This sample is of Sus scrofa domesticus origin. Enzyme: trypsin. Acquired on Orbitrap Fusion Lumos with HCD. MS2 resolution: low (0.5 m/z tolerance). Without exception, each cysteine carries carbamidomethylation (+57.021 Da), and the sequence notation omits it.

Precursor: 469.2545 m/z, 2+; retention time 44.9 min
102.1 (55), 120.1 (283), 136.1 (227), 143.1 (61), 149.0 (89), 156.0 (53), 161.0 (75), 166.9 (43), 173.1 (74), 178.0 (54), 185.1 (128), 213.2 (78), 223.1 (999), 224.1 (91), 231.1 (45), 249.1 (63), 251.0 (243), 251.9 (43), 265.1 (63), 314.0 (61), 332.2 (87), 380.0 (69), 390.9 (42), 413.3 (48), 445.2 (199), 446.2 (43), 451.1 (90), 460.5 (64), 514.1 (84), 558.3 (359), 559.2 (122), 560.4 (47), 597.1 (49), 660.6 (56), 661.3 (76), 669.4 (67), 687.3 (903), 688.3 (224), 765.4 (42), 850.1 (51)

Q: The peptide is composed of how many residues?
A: The peptide is 7 residues long.

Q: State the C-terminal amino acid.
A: That is arginine (R).

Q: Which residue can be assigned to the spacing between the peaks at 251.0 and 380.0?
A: With a residue mass of 129.0, glutamate (E) matches the gap of 129.0.

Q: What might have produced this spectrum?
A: SYEIIFR[Label:13C(6)15N(4)]
Est. probability: 0.99
Could also be: -

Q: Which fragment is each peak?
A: y1+ (185.1), y2+ (332.2), y3+ (445.2), y4+ (558.3), y5+ (687.3), b2+ (251.0), b3+ (380.0), y5-H2O+ (669.4), a2+ (223.1), immonium F (120.1), immonium Y (136.1), y3+ iso1 (446.2), y4+ iso1 (559.2), y5+ iso1 (688.3)

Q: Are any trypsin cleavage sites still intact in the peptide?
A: Missed sites: 0.

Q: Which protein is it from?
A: Basement membrane-specific heparan sulfate proteoglycan core protein (A0A481BCW8), residues 1462 to 1468 (other genes whose proteins hold it: 14).

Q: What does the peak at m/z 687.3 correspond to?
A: The peak at m/z 687.3 comes from y5+, that is, the last 5 residues (EIIFR), charge 1+.